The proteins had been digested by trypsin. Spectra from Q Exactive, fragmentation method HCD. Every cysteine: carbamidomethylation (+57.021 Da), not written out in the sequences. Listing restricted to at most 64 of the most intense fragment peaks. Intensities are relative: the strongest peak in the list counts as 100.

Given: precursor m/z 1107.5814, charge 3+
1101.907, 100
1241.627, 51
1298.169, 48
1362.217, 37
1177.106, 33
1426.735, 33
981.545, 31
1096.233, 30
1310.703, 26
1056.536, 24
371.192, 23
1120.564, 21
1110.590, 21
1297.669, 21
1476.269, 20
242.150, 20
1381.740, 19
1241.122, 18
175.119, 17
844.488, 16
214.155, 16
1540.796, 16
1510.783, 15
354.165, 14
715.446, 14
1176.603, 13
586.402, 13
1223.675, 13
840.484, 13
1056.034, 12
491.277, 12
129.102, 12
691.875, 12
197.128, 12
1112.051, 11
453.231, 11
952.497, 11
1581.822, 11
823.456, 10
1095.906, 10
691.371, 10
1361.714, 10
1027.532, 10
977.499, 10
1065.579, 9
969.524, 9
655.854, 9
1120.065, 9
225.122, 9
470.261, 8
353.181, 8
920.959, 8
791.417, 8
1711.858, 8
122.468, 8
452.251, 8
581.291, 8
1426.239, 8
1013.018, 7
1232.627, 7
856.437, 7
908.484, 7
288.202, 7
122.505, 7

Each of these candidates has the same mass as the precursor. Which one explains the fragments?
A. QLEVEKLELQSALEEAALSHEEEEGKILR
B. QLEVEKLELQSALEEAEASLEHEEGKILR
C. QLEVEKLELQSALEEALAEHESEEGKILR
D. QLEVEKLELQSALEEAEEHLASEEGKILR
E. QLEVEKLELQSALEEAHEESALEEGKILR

Candidate B. b and y ions matched in the spectrum: 20 for A, 28 for B, 20 for C, 22 for D and 20 for E.

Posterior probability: 99%
Peak labels:
| m/z | ion |
|---|---|
| 1101.907 | precursor-NH3³⁺ |
| 1241.627 | y22²⁺ iso1 |
| 1298.169 | y23²⁺ iso1 |
| 1177.106 | y21²⁺ iso1 |
| 981.545 | y8 |
| 1310.703 | y11 |
| 1056.536 | y19²⁺ iso1 |
| 371.192 | b3 |
| 1120.564 | y20²⁺ iso1 |
| 1110.590 | y9 |
| 1297.669 | y23²⁺ |
| 242.150 | b2 |
| 1381.740 | y12 |
| 1241.122 | y22²⁺ |
| 175.119 | y1 |
| 844.488 | y7 |
| 214.155 | a2 |
| 1510.783 | y13 |
| 354.165 | b3-NH3 |
| 715.446 | y6 |
| 1176.603 | y21²⁺ |
| 586.402 | y5 |
| 1223.675 | y10 |
| 840.484 | b7 |
| 1056.034 | y19²⁺ |
| 491.277 | y8²⁺ |
| 691.875 | y12²⁺ iso1 |
| 453.231 | b4-NH3 |
| 952.497 | b8-NH3 |
| 1581.822 | y14 |
| 823.456 | b7-NH3 |
| 691.371 | y12²⁺ |
| 1361.714 | y24²⁺ |
| 1065.579 | b9-NH3 |
| 969.524 | b8 |
| 655.854 | y11²⁺ |
| 1120.065 | y20²⁺ |
| 225.122 | b2-NH3 |
| 470.261 | b4 |
| 353.181 | b3-H2O |
| 791.417 | y14²⁺ |
| 452.251 | b4-H2O |
| 581.291 | b5-H2O |
| 1426.239 | y25²⁺ |
| 288.202 | y2 |